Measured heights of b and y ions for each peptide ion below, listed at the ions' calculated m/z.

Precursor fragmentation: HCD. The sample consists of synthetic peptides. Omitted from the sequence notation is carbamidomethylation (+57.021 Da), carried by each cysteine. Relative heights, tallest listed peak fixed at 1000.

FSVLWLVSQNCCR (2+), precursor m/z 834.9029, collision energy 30
175.119, 107 <y1>
235.108, 109 <b2>
334.176, 231 <b3>
335.150, 24 <y2>
447.260, 142 <b4>
495.180, 57 <y3>
609.223, 155 <y4>
633.340, 85 <b5>
737.282, 220 <y5>
746.424, 99 <b6>
824.314, 983 <y6>
923.382, 1000 <y7>
1036.466, 902 <y8>
1222.546, 705 <y9>
1335.630, 186 <y10>

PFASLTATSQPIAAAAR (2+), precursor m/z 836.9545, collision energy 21
175.119, 81 <y1>
245.128, 166 <b2>
246.156, 106 <y2>
316.166, 345 <b3>
317.193, 139 <y3>
388.230, 167 <y4>
403.198, 228 <b4>
459.267, 184 <y5>
516.282, 412 <b5>
572.352, 17 <y6>
617.329, 371 <b6>
669.404, 1000 <y7>
679.375, 38 <y14 2+>
688.366, 318 <b7>
714.894, 105 <y15 2+>
788.428, 48 <y16 2+>
789.414, 296 <b8>
797.463, 431 <y8>
876.446, 146 <b9>
884.495, 675 <y9>
985.543, 859 <y10>
1004.505, 316 <b10>
1056.580, 676 <y11>
1157.627, 914 <y12>
1214.642, 51 <b12>
1270.711, 153 <y13>
1285.679, 63 <b13>
1356.716, 59 <b14>
1357.743, 238 <y14>
1427.753, 44 <b15>
1428.781, 167 <y15>
1498.790, 29 <b16>

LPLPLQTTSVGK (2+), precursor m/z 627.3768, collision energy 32
147.113, 33 <y1>
204.134, 132 <y2>
211.144, 837 <b2>
303.203, 30 <y3>
324.228, 165 <b3>
360.698, 2 <y7 2+>
390.235, 45 <y4>
417.240, 4 <y8 2+>
421.281, 27 <b4>
465.766, 537 <y9 2+>
491.282, 54 <y5>
522.308, 100 <y10 2+>
534.365, 9 <b5>
570.835, 114 <y11 2+>
592.330, 115 <y6>
662.424, 9 <b6>
720.389, 145 <y7>
763.471, 4 <b7>
833.473, 97 <y8>
864.519, 2 <b8>
930.525, 1000 <y9>
951.551, 8 <b9>
1043.609, 170 <y10>
1050.619, 5 <b10>
1140.662, 46 <y11>

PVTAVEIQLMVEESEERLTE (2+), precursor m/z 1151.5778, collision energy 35
148.060, 6 <y1>
197.128, 600 <b2>
249.108, 12 <y2>
298.176, 739 <b3>
369.213, 1000 <b4>
468.282, 360 <b5>
518.293, 258 <y4>
597.324, 473 <b6>
647.336, 268 <y5>
710.408, 115 <b7>
776.378, 48 <y6>
838.467, 77 <b8>
863.411, 278 <y7>
951.551, 29 <b9>
992.453, 206 <y8>
1121.496, 244 <y9>
1220.564, 266 <y10>
1351.605, 345 <y11>
1464.689, 270 <y12>
1592.747, 225 <y13>
1705.831, 154 <y14>
1834.874, 141 <y15>
1933.942, 48 <y16>

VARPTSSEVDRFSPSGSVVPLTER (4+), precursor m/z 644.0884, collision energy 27
171.113, 9 <b2>
175.119, 27 <y1>
304.162, 5 <y2>
308.177, 318 <y5 2+>
327.214, 7 <b3>
357.711, 53 <y6 2+>
405.209, 44 <y3>
414.714, 12 <b8 2+>
464.248, 8 <b9 2+>
478.244, 6 <b13 3+>
518.293, 48 <y4>
539.606, 10 <b15 3+>
571.314, 7 <y11 2+>
587.624, 27 <b17 3+>
599.812, 10 <b11 2+>
612.346, 7 <b6>
615.346, 1000 <y5>
620.646, 6 <b18 3+>
673.347, 29 <b12 2+>
699.378, 5 <b7>
714.414, 141 <y6>
716.863, 107 <b13 2+>
717.362, 75 <y20 3+>
765.389, 6 <b14 2+>
800.412, 13 <b23 3+>
808.905, 29 <b15 2+>
813.483, 17 <y7>
825.426, 5 <y23 3+>
828.421, 19 <b8>
837.416, 82 <b16 2+>
880.932, 332 <b17 2+>
930.466, 514 <b18 2+>
980.000, 179 <b19 2+>
981.500, 32 <y18 2+>
1042.516, 7 <b10>

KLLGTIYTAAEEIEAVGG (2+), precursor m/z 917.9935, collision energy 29
133.061, 25 <y2>
232.129, 133 <y3>
242.186, 41 <b2>
303.166, 57 <y4>
355.270, 63 <b3>
412.292, 24 <b4>
432.209, 50 <y5>
481.289, 26 <b9 2+>
513.340, 95 <b5>
516.808, 106 <b10 2+>
581.329, 301 <b11 2+>
626.424, 194 <b6>
645.851, 1000 <b12 2+>
702.393, 401 <b13 2+>
766.914, 333 <b14 2+>
789.487, 139 <b7>
802.432, 119 <b15 2+>
880.477, 42 <b17 2+>
890.535, 111 <b8>
961.572, 176 <b9>
1032.609, 244 <b10>
1161.651, 242 <b11>
1290.694, 566 <b12>
1403.778, 72 <b13>
1532.821, 22 <b14>

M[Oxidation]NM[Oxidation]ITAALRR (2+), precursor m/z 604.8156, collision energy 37
175.119, 1000 <y1>
262.086, 304 <b2>
293.693, 98 <y5 2+>
331.220, 34 <y2>
344.217, 69 <y6 2+>
400.759, 108 <y7 2+>
409.121, 101 <b3>
444.304, 24 <y3>
474.276, 46 <y8 2+>
515.341, 60 <y4>
586.378, 145 <y5>
687.426, 304 <y6>
800.510, 100 <y7>

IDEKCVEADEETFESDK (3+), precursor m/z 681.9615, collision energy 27
147.113, 49 <y1>
229.118, 383 <b2>
262.140, 98 <y2>
349.172, 421 <y3>
437.702, 280 <b7 2+>
473.221, 61 <b8 2+>
478.214, 305 <y4>
530.734, 357 <b9 2+>
595.256, 192 <b10 2+>
625.283, 631 <y5>
646.286, 83 <b5>
659.777, 198 <b11 2+>
726.330, 1000 <y6>
745.355, 292 <b6>
843.862, 66 <y14 2+>
855.373, 690 <y7>
874.398, 469 <b7>
908.383, 228 <y15 2+>
945.435, 168 <b8>
965.897, 564 <y16 2+>
984.416, 406 <y8>
1060.462, 208 <b9>
1099.443, 481 <y9>
1170.480, 336 <y10>
1189.504, 71 <b10>

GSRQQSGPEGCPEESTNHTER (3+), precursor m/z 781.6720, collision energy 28
175.119, 109 <y1>
405.209, 97 <y3>
464.218, 137 <b9 2+>
492.728, 148 <b10 2+>
557.279, 191 <b5>
572.744, 226 <b11 2+>
600.268, 1000 <y10 2+>
644.311, 155 <b6>
656.311, 98 <y5>
680.283, 123 <y11 2+>
701.333, 278 <b7>
708.794, 134 <y12 2+>
750.313, 128 <b14 2+>
844.391, 148 <y7>
850.352, 168 <y15 2+>
927.428, 238 <b9>
973.433, 234 <y8>
984.449, 182 <b10>
1144.480, 411 <b11>
1199.529, 752 <y10>

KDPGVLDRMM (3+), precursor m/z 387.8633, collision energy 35
150.058, 138 <y1>
171.095, 12 <b3 2+>
244.129, 507 <b2>
281.099, 59 <y2>
333.159, 39 <y5 2+>
341.182, 70 <b3>
398.203, 738 <b4>
437.200, 327 <y3>
441.246, 20 <b8 2+>
497.272, 502 <b5>
552.227, 1000 <y4>
610.356, 10 <b6>
665.311, 566 <y5>
764.379, 9 <y6>

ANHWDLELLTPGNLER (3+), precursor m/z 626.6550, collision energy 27
175.119, 13 <y1>
304.162, 7 <y2>
323.146, 30 <b3>
343.185, 426 <y6 2+>
369.172, 6 <b6 2+>
393.709, 122 <y7 2+>
417.246, 5 <y3>
433.693, 34 <b7 2+>
490.235, 133 <b8 2+>
509.226, 9 <b4>
531.289, 18 <y4>
546.777, 40 <b9 2+>
588.310, 114 <y5>
597.301, 128 <b10 2+>
624.253, 28 <b5>
685.363, 1000 <y6>
685.370, 1000 <y12 2+>
737.337, 63 <b6>
786.410, 338 <y7>
866.379, 283 <b7>
899.495, 72 <y8>
979.463, 364 <b8>
1012.579, 17 <y9>
1092.547, 89 <b9>
1193.595, 35 <b10>

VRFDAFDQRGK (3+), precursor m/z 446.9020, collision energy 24
147.113, 43 <y1>
180.621, 5 <y3 2+>
204.134, 27 <y2>
244.651, 743 <y4 2+>
256.177, 28 <b2>
259.640, 50 <b4 2+>
295.158, 45 <b5 2+>
302.164, 151 <y5 2+>
368.692, 22 <b6 2+>
375.698, 211 <y6 2+>
403.245, 7 <b3>
411.217, 559 <y7 2+>
426.206, 36 <b7 2+>
468.730, 7 <y8 2+>
488.294, 340 <y4>
490.235, 10 <b8 2+>
518.272, 578 <b4>
542.265, 67 <y9 2+>
568.286, 70 <b9 2+>
589.309, 1000 <b5>
596.797, 97 <b10 2+>
603.321, 674 <y5>
620.315, 25 <y10 2+>
736.378, 135 <b6>
750.389, 97 <y6>
851.405, 471 <b7>

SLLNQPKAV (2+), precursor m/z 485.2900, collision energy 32
118.086, 81 <y1>
189.123, 90 <y2>
201.123, 761 <b2>
314.207, 100 <b3>
317.218, 112 <y3>
385.232, 42 <y7 2+>
414.271, 1000 <y4>
428.250, 33 <b4>
542.330, 94 <y5>
556.309, 55 <b5>
656.373, 437 <y6>
769.457, 650 <y7>
852.494, 51 <b8>

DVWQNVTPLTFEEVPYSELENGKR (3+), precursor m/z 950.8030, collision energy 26
175.119, 286 <y1>
215.103, 104 <b2>
401.182, 115 <b3>
596.801, 321 <y10 2+>
643.283, 125 <b5>
742.352, 207 <b6>
843.400, 130 <b7>
932.480, 388 <y8>
1004.505, 779 <y17 2+>
1055.029, 1000 <y18 2+>
1104.563, 297 <y19 2+>
1161.584, 495 <y20 2+>
1192.596, 434 <y10>
1225.614, 258 <y21 2+>